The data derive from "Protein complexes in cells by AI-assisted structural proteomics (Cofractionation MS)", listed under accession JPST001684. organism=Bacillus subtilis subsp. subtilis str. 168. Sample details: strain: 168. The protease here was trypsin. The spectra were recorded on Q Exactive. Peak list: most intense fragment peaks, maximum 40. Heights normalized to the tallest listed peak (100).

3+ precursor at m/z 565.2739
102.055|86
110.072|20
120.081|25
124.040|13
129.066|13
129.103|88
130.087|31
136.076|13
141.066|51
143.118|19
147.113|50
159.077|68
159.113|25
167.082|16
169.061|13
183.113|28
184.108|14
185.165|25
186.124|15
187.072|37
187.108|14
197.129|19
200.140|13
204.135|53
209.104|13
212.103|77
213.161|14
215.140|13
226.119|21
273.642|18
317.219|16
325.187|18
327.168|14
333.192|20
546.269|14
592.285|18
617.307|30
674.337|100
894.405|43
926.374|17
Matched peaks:
  147.113 y1
  204.135 y2
  317.219 y3
  159.113 y3(2+)
  592.285 y10(2+)
  546.269 y14(3+)
  187.072 b2
  129.103 y1-H2O
  130.087 y1-NH3
  186.124 y2-H2O
  187.108 y2-NH3
  169.061 b2-H2O
  159.077 a2
  325.187 internal PNL
  333.192 internal GFK
  102.055 immonium E
  120.081 immonium F
Possible sequences: {"GEPNLGFKEM[Oxidation]EEIGK": "90%"}
Calculated mass: 1692.8029 Da; Bonds covered: 6 of 14; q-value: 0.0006; Protein match: Probable fructose-bisphosphate aldolase (fbaA, P13243); Species: Bacillus subtilis; Neutral mass: 1692.800 Da